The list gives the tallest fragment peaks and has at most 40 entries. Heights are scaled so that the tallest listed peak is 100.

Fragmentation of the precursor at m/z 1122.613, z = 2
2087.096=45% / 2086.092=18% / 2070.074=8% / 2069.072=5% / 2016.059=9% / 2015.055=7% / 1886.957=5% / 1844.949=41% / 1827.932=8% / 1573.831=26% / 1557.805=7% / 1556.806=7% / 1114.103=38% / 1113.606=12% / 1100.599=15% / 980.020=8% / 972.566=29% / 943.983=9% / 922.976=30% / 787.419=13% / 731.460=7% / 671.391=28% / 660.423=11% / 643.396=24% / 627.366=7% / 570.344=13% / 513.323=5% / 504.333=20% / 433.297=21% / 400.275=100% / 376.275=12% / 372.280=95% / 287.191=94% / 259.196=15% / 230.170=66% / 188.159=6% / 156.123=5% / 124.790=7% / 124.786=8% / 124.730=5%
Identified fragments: 376.275 -> y1 +K[TMT6plex] | 433.297 -> y2 +G | 504.333 -> y3 +A | 660.423 -> y5 +GV | 731.460 -> y6 +A | 972.566 -> y9 +P[Oxidation]GA | 1573.831 -> y15 | 787.419 -> y15^2 | 1844.949 -> y18 +P[Oxidation]GT | 922.976 -> y18^2 | 287.191 -> b1 +[TMT6plex]-G | 400.275 -> b2 +L | 513.323 -> b3 +P[Oxidation] | 570.344 -> b4 +G | 671.391 -> b5 +T | 643.396 -> y5-17 | 1556.806 -> y15-17 | 1827.932 -> y18-17 | 259.196 -> a1 | 372.280 -> a2 | 1113.606 -> prec-18^2 | 1114.103 -> prec-17^2 | 230.170 -> cleaved tag | 1557.805 -> y15-17 13C
Top candidate: [TMT6plex]-GLP[Oxidation]GTP[Oxidation]GMSGRP[Oxidation]GAAGVAGK[TMT6plex] [weak, 60%] or [TMT6plex]-GLP[Oxidation]GTPGM[Oxidation]SGRP[Oxidation]GAAGVAGK[TMT6plex] [very weak, 10%]
Same sequence; the site is what is uncertain.

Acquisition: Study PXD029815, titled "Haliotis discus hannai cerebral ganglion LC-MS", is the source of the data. Sample organism: Haliotis discus hannai. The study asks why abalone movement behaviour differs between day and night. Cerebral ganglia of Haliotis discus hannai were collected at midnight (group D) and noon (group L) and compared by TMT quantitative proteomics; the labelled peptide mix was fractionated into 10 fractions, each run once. Experimental condition: run type: fraction series; material: cerebral ganglion; time of day: 00:00 (group D) and 12:00 (group L) mixed in TMT set. The digest was prepared with trypsin. Fragmentation by HCD; spectra measured on LTQ FT.